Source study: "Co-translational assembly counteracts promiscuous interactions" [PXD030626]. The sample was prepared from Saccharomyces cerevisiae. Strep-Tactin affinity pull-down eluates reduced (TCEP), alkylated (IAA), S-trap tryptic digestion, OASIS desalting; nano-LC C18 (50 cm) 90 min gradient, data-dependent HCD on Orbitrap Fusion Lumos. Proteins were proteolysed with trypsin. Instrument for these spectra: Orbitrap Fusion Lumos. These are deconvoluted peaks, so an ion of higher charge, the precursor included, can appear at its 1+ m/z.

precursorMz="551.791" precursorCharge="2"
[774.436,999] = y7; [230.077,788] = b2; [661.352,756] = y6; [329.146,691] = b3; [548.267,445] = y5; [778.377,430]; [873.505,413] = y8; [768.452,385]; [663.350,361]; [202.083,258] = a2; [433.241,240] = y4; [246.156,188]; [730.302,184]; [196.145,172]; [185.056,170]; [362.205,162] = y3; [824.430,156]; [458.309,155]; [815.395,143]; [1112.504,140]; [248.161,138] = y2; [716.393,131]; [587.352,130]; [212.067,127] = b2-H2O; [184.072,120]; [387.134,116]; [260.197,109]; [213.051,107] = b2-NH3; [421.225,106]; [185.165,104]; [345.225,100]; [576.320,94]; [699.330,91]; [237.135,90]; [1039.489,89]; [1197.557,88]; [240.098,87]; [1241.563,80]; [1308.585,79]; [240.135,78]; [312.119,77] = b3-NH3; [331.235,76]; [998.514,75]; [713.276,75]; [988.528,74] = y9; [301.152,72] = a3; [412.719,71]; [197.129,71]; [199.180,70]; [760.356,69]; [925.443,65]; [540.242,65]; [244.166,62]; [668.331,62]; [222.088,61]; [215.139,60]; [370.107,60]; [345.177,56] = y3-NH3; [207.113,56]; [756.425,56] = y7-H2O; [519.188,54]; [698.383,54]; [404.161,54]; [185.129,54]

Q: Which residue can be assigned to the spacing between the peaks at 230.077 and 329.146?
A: Here the gap is 99.069, a match for valine (V) with its residue mass of 99.068.

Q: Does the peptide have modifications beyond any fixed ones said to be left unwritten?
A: No modification to report.

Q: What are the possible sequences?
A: NDVLIDANTK
Assignment confidence: 99%

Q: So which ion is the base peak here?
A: Peak at m/z 774.436, assigned y7: the last 7 residues (LIDANTK), charge 1+.

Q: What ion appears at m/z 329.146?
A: m/z 329.146, ion b3, the first 3 residues (NDV), charge 1+.

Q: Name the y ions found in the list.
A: y2, y3, y4, y5, y6, y7, y8 and y9.